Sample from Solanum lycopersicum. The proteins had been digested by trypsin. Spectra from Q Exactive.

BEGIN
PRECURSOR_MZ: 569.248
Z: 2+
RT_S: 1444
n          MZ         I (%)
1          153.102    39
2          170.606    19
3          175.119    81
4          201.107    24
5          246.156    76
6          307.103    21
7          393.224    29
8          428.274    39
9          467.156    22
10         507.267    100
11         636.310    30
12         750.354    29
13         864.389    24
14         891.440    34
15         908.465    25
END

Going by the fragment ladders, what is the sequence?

A precursor at m/z 569.248 with charge 2+ means a neutral mass of 1136.481 Da.

With water plus a proton (19.018) as the starting point, the y ladder from the C-terminus reads:
y1 175.119: +156.101 = R
y2 246.156: +71.037 = A
y3 393.224: +147.068 = F
y4 507.267: +114.043 = N
y5 636.310: +129.043 = E
y6 750.354: +114.044 = N
y7 864.389: +114.035 = N
Remainder from the last y ion to MH+: 273.10 = maybe C(+57.02) + L/I, or S + W; order not shown

That gives [gap 273.10]NNENFAR; these steps do not settle the rest.

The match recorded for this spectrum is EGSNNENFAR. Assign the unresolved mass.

EGS accounts for the 273.10 gap (calc. 273.096).
Its calculated mass is 1136.485 Da, and the precursor gives 1136.481.

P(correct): 99%
Fragment matches:
507.267 → y4
175.119 → y1
246.156 → y2
636.310 → y5
393.224 → y3
750.354 → y6
864.389 → y7